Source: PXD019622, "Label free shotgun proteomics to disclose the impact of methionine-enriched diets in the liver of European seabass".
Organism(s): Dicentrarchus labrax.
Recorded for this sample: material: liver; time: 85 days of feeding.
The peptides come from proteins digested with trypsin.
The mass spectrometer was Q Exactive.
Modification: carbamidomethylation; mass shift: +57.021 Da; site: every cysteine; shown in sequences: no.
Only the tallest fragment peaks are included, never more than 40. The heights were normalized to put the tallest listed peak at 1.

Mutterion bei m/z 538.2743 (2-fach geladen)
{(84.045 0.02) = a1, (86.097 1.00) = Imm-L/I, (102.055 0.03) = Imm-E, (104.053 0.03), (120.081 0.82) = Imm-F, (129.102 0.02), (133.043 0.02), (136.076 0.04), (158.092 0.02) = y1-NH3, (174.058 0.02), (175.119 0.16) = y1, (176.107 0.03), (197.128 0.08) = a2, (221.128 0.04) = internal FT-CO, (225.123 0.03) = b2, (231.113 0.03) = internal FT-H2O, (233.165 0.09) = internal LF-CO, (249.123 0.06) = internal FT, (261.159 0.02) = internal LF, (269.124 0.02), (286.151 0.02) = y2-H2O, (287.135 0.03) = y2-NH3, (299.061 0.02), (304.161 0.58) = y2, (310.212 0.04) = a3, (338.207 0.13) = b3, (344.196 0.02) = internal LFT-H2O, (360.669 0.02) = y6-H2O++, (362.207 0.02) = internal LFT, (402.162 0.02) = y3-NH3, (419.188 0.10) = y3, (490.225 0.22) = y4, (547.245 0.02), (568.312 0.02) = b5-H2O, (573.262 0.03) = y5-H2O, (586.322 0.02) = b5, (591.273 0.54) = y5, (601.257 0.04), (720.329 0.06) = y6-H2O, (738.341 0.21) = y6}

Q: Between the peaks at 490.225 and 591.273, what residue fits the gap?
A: The spacing comes out at 101.048. That corresponds to threonine (T), residue mass 101.048.

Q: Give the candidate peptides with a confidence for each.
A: [Gln->pyro-Glu]-QLLFTADER
Confidence: high

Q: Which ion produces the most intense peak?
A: That peak, m/z 86.097, is Imm-L/I: the immonium ion of leucine or isoleucine.

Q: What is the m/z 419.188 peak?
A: m/z: 419.188 | Ion: y3 | Description: the last 3 residues (DER), charge 1+

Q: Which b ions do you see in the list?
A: b2, b3 and b5.